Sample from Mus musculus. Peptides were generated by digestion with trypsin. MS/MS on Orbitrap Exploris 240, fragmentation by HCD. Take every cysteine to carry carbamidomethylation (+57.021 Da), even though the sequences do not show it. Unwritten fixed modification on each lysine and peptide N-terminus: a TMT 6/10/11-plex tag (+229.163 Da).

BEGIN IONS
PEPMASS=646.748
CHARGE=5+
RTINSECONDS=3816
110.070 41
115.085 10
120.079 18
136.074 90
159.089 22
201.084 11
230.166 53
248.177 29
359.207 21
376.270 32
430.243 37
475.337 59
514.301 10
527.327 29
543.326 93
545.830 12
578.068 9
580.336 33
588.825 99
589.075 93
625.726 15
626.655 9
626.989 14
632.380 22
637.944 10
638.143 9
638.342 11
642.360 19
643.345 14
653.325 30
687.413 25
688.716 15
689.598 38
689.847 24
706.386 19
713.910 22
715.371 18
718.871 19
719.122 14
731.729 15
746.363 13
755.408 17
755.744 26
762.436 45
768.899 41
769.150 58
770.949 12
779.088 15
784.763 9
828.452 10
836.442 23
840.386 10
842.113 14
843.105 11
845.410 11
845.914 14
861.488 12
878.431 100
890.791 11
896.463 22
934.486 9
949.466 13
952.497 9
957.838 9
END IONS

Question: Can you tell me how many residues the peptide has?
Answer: It contains 24 residues.

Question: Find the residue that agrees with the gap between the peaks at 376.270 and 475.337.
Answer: It works out to 99.067, which fits valine (V) (residue mass 99.068).

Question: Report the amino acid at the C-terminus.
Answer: Lysine (K)

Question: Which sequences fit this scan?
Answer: EALYGDAAERWPTPYARPLRPDVK (confident, 99%)

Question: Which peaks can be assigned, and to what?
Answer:
  136.074 immonium Y
  159.089 immonium W
  201.084 internal AE
  230.166 tag ion
  359.207 b1+
  376.270 y1+
  430.243 b2+
  475.337 y2+
  514.301 y11+++
  527.327 y7++
  543.326 b3+
  580.336 y13+++
  632.380 y9-NH3++
  642.360 y14+++
  643.345 prec-NH3^5
  653.325 b10++
  687.413 y4+
  706.386 b4+
  713.910 y10-NH3++
  746.363 b11++
  762.436 y11-NH3++
  770.949 y11++
  784.763 y18+++
  842.113 y20+++
  845.410 b13++
  845.914 b13++ isotope
  861.488 y13-NH3++
  878.431 b6+
  896.463 y21+++
  949.466 b7+
  957.838 y23+++

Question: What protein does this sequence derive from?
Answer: Voltage-dependent P/Q-type calcium channel subunit alpha-1A (Cacna1a, P97445), residues 794 to 817.

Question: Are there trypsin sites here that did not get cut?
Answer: 1; cleavage was missed after R10.

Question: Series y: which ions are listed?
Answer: y1, y2, y4, y7, y11, y13, y14, y18, y20, y21 and y23.

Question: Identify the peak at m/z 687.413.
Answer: That peak, m/z 687.413, is y4+: the last 4 residues (PDVK), charge 1+.